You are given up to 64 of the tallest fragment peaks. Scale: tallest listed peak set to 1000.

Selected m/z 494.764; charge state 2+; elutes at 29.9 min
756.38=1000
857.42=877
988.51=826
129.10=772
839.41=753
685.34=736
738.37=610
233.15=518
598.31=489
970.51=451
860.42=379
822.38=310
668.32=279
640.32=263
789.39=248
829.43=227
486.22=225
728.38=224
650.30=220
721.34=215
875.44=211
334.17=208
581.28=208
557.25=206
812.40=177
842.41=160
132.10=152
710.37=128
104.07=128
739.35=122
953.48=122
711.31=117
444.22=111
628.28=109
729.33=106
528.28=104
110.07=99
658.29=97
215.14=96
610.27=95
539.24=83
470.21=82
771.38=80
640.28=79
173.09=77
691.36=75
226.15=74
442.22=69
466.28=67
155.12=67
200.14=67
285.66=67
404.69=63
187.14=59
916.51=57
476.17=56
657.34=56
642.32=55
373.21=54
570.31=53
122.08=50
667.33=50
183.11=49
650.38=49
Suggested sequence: KAFNHSATL, probability 99%
Modified residues: none
Molecular formula: C44H69N13O13
Theoretical neutral mass: 987.5138 Da
Matched intensity: 65%
Backbone bonds with an ion: 8 of 8
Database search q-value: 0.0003
Protein: Zinc finger protein 93 (ZNF93, P35789)
Neutral mass: 987.513 Da
Stretches of unproven order: none
Interpreted peaks: 110.07 Imm-H, 132.10 y1+, 173.09 int AT, 183.11 b2-NH3+, 200.14 b2+, 215.14 y2-H2O+, 233.15 y2+, 334.17 b6-H2O++, 373.21 y4-H2O+, 444.22 b4-NH3+, 470.21 int AFNH, 528.28 y5+, 570.31 a5+, 581.28 b5-NH3+, 598.31 b5+, 642.32 y6+, 657.34 a6+, 667.33 b6-H2O+, 668.32 b6-NH3+, 685.34 b6+, 728.38 a7+, 738.37 b7-H2O+, 739.35 b7-NH3+, 756.38 b7+, 771.38 y7-H2O+, 789.39 y7+, 829.43 a8+, 839.41 b8-H2O+, 842.41 y8-H2O+, 857.42 b8+, 860.42 y8+, 988.51 prec+

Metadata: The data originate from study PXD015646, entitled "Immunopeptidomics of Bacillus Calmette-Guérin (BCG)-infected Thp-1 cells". Recorded for this sample: organism: Homo sapiens infected with Mycobacterium bovis BCG; strain: THP-1; material: macrophage-like cells (PMA-differentiated); treatment: infection with BCG-GFP; extract: HLA class I-bound peptides (W6/32 immunoprecipitation); fraction: pooled odd HPLC fractions. Measurement was carried out with no protease digestion. The data come from Orbitrap Fusion Lumos.